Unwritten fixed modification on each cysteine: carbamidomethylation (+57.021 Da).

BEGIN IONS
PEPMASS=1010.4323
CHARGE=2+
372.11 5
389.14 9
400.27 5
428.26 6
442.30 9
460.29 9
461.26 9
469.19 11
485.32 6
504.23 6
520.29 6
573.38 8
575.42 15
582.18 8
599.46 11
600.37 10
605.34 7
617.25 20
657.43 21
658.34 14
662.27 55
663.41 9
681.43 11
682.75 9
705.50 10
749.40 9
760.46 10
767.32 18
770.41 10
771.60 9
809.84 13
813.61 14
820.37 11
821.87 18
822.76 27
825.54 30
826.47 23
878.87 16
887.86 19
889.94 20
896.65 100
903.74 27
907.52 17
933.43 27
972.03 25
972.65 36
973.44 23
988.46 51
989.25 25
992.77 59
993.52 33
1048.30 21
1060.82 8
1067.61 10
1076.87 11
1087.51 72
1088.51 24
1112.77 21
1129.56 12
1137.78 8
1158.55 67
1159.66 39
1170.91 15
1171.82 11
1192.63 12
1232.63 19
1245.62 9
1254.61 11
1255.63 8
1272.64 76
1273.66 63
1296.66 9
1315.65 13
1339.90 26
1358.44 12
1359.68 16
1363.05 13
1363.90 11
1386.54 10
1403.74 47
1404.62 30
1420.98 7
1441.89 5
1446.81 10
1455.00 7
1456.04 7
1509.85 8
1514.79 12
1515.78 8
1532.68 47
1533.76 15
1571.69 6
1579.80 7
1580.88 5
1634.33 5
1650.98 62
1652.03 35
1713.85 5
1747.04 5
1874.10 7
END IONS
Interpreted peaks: 428.26: y4 | 460.29: a4 | 575.42: y5 | 599.46: b5-18 | 617.25: b5 | 662.27: y6 | 663.41: y6 13C | 825.54: y7 | 896.65: y15(2+) | 933.43: b8 | 972.65: y8 | 1048.30: b9 | 1087.51: y9 | 1088.51: y9 13C | 1158.55: y10 | 1159.66: y10 13C | 1254.61: y11-18 | 1255.63: y11-18 13C | 1272.64: y11 | 1273.66: y11 13C | 1358.44: b11 | 1386.54: y12-17 | 1403.74: y12 | 1404.62: y12 13C | 1532.68: y13 | 1533.76: y13 13C
Assignment: LDMQEMNADFYSFSGHK (99%)
Modified residues: none
Elemental formula: C88H126N22O29S2
Calculated monoisotopic mass: 2018.8502 Da
Share of listed intensity explained: 45%
Cleavages seen: 11 of 16
Species: Staphylococcus aureus
Precursor neutral mass: 2018.850 Da

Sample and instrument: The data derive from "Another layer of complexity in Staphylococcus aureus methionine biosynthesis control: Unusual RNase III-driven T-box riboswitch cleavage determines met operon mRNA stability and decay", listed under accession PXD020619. Origin (species): Staphylococcus aureus subsp. aureus str. Newman. Glass-bead lysis, TCEP reduction, iodoacetamide alkylation, tryptic in-solution digest, C18 ZipTip desalting; nanoLC (20 cm C18, 180 min acetonitrile gradient) on Orbitrap Elite/Velos Pro, full scan at 60,000 resolution, top-20 CID MS/MS in ion trap. Experimental condition: strain: Newman; material: cells; medium: chemically defined medium without methionine; treatment: methionine addition after methionine deprivation; dose: 10 mM methionine. The proteins had been digested by trypsin. MS2 resolution: low (0.5 m/z tolerance).